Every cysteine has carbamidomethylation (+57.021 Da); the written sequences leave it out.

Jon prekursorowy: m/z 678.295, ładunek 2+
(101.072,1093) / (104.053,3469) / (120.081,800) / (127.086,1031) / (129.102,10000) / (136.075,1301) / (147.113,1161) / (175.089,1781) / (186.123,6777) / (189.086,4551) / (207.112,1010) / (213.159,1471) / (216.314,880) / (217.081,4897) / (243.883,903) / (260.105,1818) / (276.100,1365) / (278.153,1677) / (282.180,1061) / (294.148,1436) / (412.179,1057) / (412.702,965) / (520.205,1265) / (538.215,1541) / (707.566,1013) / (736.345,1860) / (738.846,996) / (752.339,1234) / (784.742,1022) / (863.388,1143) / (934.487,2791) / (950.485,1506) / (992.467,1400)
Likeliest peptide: SEMQQTIEDM(+15.99)K
P(correct): 95%
Competing matches: none close
Modifications: oxidation on M10 | Elemental formula: C53H90N14O23S2 | Explained intensity: 48% | Backbone bonds with an ion: 5 of 10 | Source protein: Uncharacterized protein (HMP0721_1535, E6MHQ0) | Position in protein: 377-387 | Observed mass: 1354.575 Da
Matched peaks: imm(Q) (101.072), imm(M) (104.053), y1-18 (129.102), y1 (147.113), a2 (189.086), b2 (217.081), y2 (294.148), y4-18 (520.205), y4 (538.215), y6 (752.339), y7-17 (863.388)

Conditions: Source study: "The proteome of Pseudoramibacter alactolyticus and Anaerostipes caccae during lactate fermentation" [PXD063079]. Species in the dataset: Anaerostipes caccae and Pseudoramibacter alactolyticus. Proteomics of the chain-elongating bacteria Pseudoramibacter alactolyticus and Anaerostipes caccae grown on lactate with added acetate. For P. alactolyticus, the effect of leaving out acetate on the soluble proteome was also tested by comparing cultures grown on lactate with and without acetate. Sample conditions: material: cells; time: mid-exponential phase. Digestion of the proteins employed trypsin. Note that the data were acquired on Q Exactive with HCD fragmentation.